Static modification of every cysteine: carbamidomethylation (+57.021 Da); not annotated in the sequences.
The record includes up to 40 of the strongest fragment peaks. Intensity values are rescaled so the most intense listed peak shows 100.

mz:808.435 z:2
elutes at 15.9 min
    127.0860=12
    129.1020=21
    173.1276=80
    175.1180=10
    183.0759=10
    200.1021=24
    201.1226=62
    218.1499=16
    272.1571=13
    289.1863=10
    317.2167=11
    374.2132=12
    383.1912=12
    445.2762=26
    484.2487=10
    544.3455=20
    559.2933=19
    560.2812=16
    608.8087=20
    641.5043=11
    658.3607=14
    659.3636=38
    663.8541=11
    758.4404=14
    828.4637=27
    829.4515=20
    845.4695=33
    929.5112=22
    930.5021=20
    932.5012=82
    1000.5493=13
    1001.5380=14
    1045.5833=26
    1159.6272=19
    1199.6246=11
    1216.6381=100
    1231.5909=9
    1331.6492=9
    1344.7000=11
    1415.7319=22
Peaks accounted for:
218.1499 → y2+ +AK
317.2167 → y3+ +V
445.2762 → y4+ +Q
544.3455 → y5+ +V
659.3636 → y6+ +D
758.4404 → y7+ +V
845.4695 → y8+ +S
932.5012 → y9+ +S
1045.5833 → y10+ +L
1159.6272 → y11+ +N
1216.6381 → y12+ +G
1344.7000 → y13+ +Q
1415.7319 → y14+ +A
201.1226 → b2+ +TV
272.1571 → b3+ +A
129.1020 → y1-H2O+
1199.6246 → y12-NH3+
663.8541 → y13-H2O++
383.1912 → b4-NH3+
173.1276 → a2+
200.1021 → int. AQ
Candidate peptides:
1. TVAQGNLSSVDVQVAK: 99%
Modified residues: none
Formula: C68H118N20O25
Bond coverage: 13 of 15
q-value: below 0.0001
Protein: Ubiquinol-cytochrome c reductase core protein 2 (UQCRC2, A0A8I3MKE8)

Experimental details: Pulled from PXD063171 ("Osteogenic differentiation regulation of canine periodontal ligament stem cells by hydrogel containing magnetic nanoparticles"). Taxonomy: Canis lupus lupus. The sample: material: periodontal ligament stem cells. Proteolysis was carried out with trypsin. Instrument | Q Exactive.